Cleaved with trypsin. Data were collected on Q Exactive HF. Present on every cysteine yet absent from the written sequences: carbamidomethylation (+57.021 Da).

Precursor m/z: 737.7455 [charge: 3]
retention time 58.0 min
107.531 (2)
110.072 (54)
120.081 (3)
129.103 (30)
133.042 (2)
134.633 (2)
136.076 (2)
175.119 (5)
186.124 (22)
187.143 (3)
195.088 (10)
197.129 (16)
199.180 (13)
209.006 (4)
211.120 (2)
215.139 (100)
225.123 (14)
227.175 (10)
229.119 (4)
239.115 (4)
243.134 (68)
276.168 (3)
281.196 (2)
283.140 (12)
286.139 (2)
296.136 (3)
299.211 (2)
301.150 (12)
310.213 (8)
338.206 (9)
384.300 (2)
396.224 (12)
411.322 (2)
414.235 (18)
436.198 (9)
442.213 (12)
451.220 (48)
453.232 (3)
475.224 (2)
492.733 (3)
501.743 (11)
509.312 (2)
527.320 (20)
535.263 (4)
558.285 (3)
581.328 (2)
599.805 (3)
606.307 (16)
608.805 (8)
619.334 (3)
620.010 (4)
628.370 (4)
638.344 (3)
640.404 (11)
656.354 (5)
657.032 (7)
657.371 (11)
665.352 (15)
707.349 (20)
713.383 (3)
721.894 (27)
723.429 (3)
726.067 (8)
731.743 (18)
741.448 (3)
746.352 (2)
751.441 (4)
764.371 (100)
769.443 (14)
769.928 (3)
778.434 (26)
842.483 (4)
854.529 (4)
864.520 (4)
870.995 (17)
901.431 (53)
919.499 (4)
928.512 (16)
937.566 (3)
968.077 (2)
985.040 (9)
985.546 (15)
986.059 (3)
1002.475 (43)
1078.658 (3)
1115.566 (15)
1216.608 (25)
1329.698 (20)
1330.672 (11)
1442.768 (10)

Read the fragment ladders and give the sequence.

In neutral form, the 3+ precursor at m/z 737.7455 has a mass of 2210.215 Da.

y-ion series, C-terminus onward, starting at 19.018 (water plus a proton):
y1 175.119: +156.101 = R
y2 276.168: +101.049 = T
y3 436.198: +160.030 = C(+57.02)
y4 535.263: +99.065 = V
y5 606.307: +71.044 = A
y6 707.349: +101.042 = T
y7 764.371: +57.022 = G
y8 901.431: +137.060 = H
y9 1002.475: +101.044 = T
y10 1115.566: +113.091 = L/I
y11 1216.608: +101.042 = T
y12 1329.698: +113.090 = L/I
y13 1442.768: +113.070 = L/I
Remaining mass between the last y ion and MH+: 768.45 = a gap, left open

b fragments, read from the N-terminus, starting with one proton (1.007):
b2 243.134: +242.127 = a mass that would fit E + L/I, or K + N
b ion 656.354: +413.220 = a gap, left open
b ion 769.443: +113.089 = L/I

These singly charged ions give only part of the sequence: {242.127}{413.220}LLLTLTHGTAVCTR. Any L could be I.

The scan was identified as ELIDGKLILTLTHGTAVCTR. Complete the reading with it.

242.127 Da is EL, whose residues add up to 242.127.
413.220 Da is IDGK, whose residues add up to 413.227.
Peptide mass: 2210.209 Da (calculated).

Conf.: secure, 99%
Fragment annotation:
- y1, 175.119
- y2, 276.168
- y3, 436.198
- y4, 535.263
- y5, 606.307
- y6, 707.349
- y7, 764.371
- y8, 901.431
- y8++, 451.220
- y9, 1002.475
- y9++, 501.743
- y10, 1115.566
- y10++, 558.285
- y11, 1216.608
- y11++, 608.805
- y12, 1329.698
- y12++, 665.352
- y13, 1442.768
- y13++, 721.894
- y14++, 778.434
- y15++, 842.483
- y16++, 870.995
- y17++, 928.512
- y18++, 985.040
- y18+++, 657.032
- b2, 243.134
- b6, 656.354
- b7, 769.443
- y7-H2O, 746.352
- y8-H2O++, 442.213
- y9-H2O++, 492.733
- y11-H2O++, 599.805
- y13-NH3++, 713.383
- y14-NH3++, 769.928
- y17-H2O++, 919.499
- b2-H2O, 225.123
- b3-H2O, 338.206
- b4-H2O, 453.232
- b6-H2O, 638.344
- b7-H2O, 751.441
- b8-H2O, 864.520
- b10-H2O, 1078.658
- a2, 215.139
- a6, 628.370
- a7, 741.448
- p-H2O+++, 731.743
- GK internal, 186.124
- HG internal, 195.088
- LI-CO internal, 199.180
- TH-CO internal, 211.120
- LI internal, 227.175
- ID internal, 229.119
- TH internal, 239.115
- IDG internal, 286.139
- THG internal, 296.136
- DGK internal, 301.150
- IDGK internal, 414.235
- Imm-H, 110.072
- Imm-C(cam), 133.042
- y18+++ iso1, 657.371
- y18++ iso1, 985.546